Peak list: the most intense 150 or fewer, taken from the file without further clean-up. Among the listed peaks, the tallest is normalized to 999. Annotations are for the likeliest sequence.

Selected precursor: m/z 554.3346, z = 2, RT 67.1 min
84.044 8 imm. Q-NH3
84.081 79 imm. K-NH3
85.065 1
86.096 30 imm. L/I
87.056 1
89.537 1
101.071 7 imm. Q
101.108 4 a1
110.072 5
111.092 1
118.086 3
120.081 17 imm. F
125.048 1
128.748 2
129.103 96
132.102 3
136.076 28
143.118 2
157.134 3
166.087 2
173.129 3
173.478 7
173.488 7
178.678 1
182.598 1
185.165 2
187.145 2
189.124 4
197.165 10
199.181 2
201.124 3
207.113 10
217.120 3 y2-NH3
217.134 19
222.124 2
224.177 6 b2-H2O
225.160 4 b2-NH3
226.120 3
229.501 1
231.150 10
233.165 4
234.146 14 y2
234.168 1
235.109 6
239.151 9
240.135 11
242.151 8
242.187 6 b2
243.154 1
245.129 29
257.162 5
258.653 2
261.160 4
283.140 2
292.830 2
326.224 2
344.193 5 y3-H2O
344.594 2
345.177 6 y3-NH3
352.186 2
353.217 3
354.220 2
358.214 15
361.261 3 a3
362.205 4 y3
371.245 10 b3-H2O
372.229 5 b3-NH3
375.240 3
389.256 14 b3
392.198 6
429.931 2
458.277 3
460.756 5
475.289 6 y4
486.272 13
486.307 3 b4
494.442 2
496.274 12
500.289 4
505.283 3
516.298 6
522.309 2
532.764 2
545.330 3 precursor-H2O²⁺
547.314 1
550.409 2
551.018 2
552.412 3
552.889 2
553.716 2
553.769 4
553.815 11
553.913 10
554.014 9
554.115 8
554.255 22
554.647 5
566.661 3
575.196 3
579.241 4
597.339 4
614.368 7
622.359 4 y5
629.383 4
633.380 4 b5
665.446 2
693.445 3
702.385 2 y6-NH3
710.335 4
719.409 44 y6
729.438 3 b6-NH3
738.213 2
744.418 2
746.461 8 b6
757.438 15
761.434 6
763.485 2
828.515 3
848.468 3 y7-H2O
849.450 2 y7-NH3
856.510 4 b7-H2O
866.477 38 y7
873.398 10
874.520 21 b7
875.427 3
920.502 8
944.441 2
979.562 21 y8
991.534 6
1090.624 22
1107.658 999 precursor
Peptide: KLFPFLQKS
Certainty: strong
Modifications: none; Theoretical neutral mass: 1106.6488 Da; Backbone bonds with an ion: 7 of 8; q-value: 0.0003; From protein: Endothelin-1 receptor (EDNRA, P25101); Measured neutral mass: 1106.655 Da

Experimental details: Organism: Homo sapiens. Sample conditions: run type: fraction series; strain: SK-N-MC expressing HLA-A*02:01; material: cells; health: Ewing sarcoma; treatment: untreated; extract: HLA class I peptides (bb7.2 immunoprecipitation); fraction: 7. No protease digestion was performed before the peptides were measured. These spectra were measured on Orbitrap Fusion.